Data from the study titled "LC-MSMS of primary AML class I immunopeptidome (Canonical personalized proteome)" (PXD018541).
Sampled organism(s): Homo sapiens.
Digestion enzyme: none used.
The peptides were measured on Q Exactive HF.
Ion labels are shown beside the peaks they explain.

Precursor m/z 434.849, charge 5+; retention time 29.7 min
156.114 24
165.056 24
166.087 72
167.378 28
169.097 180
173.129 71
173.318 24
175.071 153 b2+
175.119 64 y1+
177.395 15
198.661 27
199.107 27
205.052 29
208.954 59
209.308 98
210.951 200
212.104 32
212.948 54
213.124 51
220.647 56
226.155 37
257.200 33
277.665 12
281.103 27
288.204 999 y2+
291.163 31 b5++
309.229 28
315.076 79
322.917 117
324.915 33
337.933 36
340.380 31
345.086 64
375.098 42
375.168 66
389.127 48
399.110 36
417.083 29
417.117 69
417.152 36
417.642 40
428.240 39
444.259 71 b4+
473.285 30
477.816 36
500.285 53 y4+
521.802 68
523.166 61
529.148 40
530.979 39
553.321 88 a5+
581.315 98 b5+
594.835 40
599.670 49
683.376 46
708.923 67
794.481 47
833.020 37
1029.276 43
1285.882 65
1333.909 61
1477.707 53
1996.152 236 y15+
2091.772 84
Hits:
1) SSIRHMIRKNKYRPDLR - high, 90%
Calculated monoisotopic mass: 2169.2065 Da | Intensity explained: 39% | Cleavages seen: 6 of 16 | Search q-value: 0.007 | Taxon: Homo sapiens | Neutral mass: 2169.209 Da | Order taken from the database: I3-R4, M6-R13, P14-D15